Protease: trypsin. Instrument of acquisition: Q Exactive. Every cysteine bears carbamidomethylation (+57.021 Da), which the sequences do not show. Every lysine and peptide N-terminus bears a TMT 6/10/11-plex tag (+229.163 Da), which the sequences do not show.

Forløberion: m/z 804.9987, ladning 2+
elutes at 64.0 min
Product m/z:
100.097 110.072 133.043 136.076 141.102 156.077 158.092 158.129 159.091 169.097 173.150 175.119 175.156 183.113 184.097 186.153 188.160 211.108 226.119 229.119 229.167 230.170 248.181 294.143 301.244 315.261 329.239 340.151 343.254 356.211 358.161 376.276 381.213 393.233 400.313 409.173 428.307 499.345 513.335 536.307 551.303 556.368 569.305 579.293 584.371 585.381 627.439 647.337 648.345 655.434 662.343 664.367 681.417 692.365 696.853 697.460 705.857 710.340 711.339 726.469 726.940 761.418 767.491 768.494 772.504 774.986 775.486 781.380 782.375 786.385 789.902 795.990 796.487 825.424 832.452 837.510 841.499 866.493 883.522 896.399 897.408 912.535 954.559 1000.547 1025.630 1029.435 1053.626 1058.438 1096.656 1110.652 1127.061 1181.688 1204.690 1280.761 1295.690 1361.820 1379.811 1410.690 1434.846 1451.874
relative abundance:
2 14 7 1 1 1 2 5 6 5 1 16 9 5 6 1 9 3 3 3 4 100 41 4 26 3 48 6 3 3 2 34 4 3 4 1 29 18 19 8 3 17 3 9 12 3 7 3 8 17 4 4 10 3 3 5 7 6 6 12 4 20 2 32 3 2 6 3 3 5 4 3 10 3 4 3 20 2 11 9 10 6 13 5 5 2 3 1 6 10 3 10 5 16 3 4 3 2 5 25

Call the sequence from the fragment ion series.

The neutral mass calculated from the precursor m/z 804.9987 and charge 2+ is 1607.983 Da.

Here is the y series, read from the C-terminus and starting from water plus a proton (19.018):
y1 376.276: +357.258 = K(+229.16)
y2 513.335: +137.059 = H
y3 584.371: +71.036 = A
y4 697.460: +113.089 = L/I
y5 768.494: +71.034 = A
y6 883.522: +115.028 = a mass that would fit D
y7 954.559: +71.037 = A
y8 1053.626: +99.067 = V
y9 1110.652: +57.026 = G
y10 1181.688: +71.036 = A
y11 1280.761: +99.073 = V
MH+ - last y ion: 328.23 = V with the terminal +229.16

b series from the N-terminal end, starting value H+ (1.007):
b1 329.239: +328.232 = V with the terminal +229.16
b2 428.307: +99.068 = V
b3 499.345: +71.038 = A
b4 556.368: +57.023 = G
b5 655.434: +99.066 = V
b6 726.469: +71.035 = A
b7 841.499: +115.030 = a mass that would fit D
b8 912.535: +71.036 = A
b9 1025.630: +113.095 = L/I
b10 1096.656: +71.026 = A
Step from the last b ion to MH+ less water: 494.32 = a gap consistent with H + K(+229.16)

Putting the steps together: VVAGVA[115.030]ALAHK. This is not a full sequence. Any L could be I.

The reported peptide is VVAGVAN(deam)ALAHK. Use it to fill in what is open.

N(deam) weighs 115.027, for the gap of 115.030.
Whole peptide: calculated 1607.976 Da, measured 1607.983.

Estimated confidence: 99%
Ions assigned:
whole tag: 230.170
b1: 329.239
y1: 376.276
y5: 768.494
b2: 428.307
a1: 301.244
b7: 841.499
y2: 513.335
b3: 499.345
b5: 655.434
b4: 556.368
y11: 1280.761
imm H: 110.072
y7: 954.559
b6: 726.469
y3: 584.371
y6: 883.522
y10: 1181.688
y9: 1110.652
parent-NH3++: 796.487
a5: 627.439
b8: 912.535
b10: 1096.656
b9: 1025.630
y4: 697.460
a2: 400.313
parent-H2O++: 795.990
y8: 1053.626
y6-NH3: 866.493